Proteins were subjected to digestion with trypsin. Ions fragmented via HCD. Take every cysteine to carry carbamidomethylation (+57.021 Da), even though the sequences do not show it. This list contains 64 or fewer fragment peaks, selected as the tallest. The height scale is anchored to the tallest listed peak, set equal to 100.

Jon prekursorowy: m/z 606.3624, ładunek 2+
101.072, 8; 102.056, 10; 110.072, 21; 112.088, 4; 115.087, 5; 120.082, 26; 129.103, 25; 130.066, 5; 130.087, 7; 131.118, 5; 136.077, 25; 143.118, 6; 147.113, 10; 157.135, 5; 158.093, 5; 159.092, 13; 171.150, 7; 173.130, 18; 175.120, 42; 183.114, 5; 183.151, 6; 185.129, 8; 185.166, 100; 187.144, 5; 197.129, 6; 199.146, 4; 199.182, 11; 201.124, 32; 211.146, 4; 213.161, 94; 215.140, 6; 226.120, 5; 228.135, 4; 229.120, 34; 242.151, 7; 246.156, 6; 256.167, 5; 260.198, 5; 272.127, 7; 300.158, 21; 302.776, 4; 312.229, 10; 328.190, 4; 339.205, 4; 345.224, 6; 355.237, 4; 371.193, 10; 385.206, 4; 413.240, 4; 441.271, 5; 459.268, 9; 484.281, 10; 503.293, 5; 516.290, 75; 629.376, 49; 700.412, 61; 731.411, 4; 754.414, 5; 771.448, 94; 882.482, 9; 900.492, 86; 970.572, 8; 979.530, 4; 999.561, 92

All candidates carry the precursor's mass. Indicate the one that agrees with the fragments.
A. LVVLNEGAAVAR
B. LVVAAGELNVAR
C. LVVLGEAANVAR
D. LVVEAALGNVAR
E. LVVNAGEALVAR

Best fit: D
Count of matched b and y ions: 7 for A, 8 for B, 8 for C, 13 for D and 8 for E.

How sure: almost certain, 99%
Fragment ions: 175.120 [y1], 246.156 [y2], 345.224 [y3], 459.268 [y4], 516.290 [y5], 629.376 [y6], 700.412 [y7], 771.448 [y8], 900.492 [y9], 999.561 [y10], 213.161 [b2], 312.229 [b3], 441.271 [b4], 158.093 [y1-17], 882.482 [y9-18], 185.166 [a2], 157.135 [internal AL-28], 171.150 [internal VV-28], 185.129 [internal AL], 199.146 [internal VV], 201.124 [internal VE-28], 229.120 [internal VE], 242.151 [internal ALG], 256.167 [internal AAL], 272.127 [internal EAA], 300.158 [internal VEA], 328.190 [internal VVE], 371.193 [internal VEAA], 385.206 [internal EAAL], 102.056 [immonium E], 112.088 [immonium R-17]